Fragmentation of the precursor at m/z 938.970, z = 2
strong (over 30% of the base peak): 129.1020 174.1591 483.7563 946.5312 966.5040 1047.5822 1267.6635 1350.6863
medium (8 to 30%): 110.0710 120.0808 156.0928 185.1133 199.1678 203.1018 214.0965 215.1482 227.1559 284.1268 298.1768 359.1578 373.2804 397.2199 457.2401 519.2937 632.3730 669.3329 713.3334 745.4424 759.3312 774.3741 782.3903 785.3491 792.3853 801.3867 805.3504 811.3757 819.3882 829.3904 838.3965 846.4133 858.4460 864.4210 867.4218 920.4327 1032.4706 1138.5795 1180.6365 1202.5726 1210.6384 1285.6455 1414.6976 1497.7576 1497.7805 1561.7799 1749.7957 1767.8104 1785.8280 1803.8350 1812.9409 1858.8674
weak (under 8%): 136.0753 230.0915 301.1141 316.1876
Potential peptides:
1) TTIFM[Oxidation]GYTSNLISSGLR | 90%
Share of listed intensity explained: 31% | Backbone bonds with an ion: 10 of 16 | Order not shown by the fragments: S9-N10, S13-R17
Matched peaks:
- 120.0808: imm. F
- 136.0753: imm. Y
- 203.1018: b2
- 298.1768: b3-H2O
- 316.1876: b3
- 519.2937: y5
- 632.3730: y6
- 745.4424: y7
- 867.4218: b8-CH4SO
- 946.5312: y9
- 1047.5822: y10
- 1210.6384: y11
- 1267.6635: y12
- 1414.6976: y13
- 1561.7799: y14

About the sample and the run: The protease used was trypsin.